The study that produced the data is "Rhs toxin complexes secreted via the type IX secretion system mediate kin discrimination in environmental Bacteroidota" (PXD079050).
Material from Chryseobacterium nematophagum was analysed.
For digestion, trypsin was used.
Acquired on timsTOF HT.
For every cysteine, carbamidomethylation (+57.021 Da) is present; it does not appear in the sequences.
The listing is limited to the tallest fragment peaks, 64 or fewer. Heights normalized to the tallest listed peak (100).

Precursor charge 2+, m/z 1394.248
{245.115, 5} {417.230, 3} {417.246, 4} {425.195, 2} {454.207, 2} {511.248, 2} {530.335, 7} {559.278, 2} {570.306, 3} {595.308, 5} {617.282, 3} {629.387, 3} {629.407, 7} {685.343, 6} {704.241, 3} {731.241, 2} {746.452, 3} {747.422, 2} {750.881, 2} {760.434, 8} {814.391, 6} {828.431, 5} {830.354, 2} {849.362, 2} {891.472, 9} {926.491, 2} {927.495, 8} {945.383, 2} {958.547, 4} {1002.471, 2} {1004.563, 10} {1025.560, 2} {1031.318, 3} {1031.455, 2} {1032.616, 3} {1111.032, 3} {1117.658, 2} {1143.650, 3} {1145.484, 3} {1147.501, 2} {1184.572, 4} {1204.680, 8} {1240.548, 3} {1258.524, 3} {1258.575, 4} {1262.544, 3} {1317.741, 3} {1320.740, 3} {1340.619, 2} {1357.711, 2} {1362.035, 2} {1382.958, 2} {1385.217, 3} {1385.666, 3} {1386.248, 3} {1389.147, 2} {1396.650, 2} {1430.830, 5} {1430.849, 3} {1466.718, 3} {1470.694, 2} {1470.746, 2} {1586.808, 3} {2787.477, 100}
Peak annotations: {"y3+ +LER": 417.246, "y4+ +L": 530.335, "y5+ +V": 629.407, "y6+ +M": 760.434, "y7+ +M": 891.472, "y8+ +L": 1004.563, "y9+ +L": 1117.658, "y10+ +S": 1204.680, "y11+ +L": 1317.741, "y12+ +I": 1430.849, "b5+": 570.306, "b6+ +D": 685.343, "b7+ +E": 814.391, "b10+ +DES": 1145.484, "b11+ +L": 1258.575, "b13+ +VI": 1470.746, "b11-H2O+": 1240.548, "parent-H2O++": 1385.217, "parent+": 2787.477}
Hits:
- IIDIDDEDESLVILSLLMMVLLER - 99%
Modified residues: none | Theoretical neutral mass: 2786.4697 Da | Backbone bonds with an ion: 15 of 23 | Measured neutral mass: 2786.481 Da